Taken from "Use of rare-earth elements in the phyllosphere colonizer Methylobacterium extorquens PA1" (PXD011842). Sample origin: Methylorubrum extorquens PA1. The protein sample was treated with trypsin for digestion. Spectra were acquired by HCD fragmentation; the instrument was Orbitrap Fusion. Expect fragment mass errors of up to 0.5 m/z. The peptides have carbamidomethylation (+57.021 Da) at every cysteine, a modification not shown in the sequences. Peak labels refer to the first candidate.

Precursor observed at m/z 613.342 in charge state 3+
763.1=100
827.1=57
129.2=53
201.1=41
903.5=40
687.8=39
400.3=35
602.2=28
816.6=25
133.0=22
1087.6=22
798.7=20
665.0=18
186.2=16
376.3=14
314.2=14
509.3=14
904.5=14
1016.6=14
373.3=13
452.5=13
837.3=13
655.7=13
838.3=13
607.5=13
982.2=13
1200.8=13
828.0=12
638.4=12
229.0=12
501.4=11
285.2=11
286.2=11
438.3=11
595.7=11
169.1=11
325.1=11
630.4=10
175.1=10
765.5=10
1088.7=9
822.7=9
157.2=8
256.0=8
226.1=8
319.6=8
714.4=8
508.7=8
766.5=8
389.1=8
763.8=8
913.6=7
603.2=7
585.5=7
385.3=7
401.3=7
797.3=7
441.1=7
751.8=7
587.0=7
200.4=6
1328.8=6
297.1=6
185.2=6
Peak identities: 157.2 [y(1)-H2O] | 169.1 [b(2)-NH3] | 175.1 [y(1)] | 186.2 [b(2)] | 226.1 [b(3)-NH3] | 256.0 [b(6)++] | 297.1 [b(4)-NH3] | 314.2 [b(4)] | 319.6 [b(7)++] | 373.3 [y(3)] | 376.3 [b(8)++] | 452.5 [y(8)++] | 501.4 [y(4)] | 508.7 [y(9)++] | 607.5 [precursor-H2O+++] | 630.4 [y(5)] | 638.4 [b(7)] | 665.0 [y(12)++] | 714.4 [y(13)++] | 763.1 [y(14)++] | 798.7 [y(15)++] | 816.6 [y(7)] | 822.7 [b(9)] | 827.1 [y(16)++] | 903.5 [y(8)] | 904.5 [y(8) 13C] | 1016.6 [y(9)] | 1087.6 [y(10)] | 1088.7 [y(10) 13C] | 1200.8 [y(11)] | 1328.8 [y(12)]
Sequences that fit:
  GKGAPVQIALSGEEKPTR: 99%
Elemental formula: C79H136N24O26
Intensity explained: 53%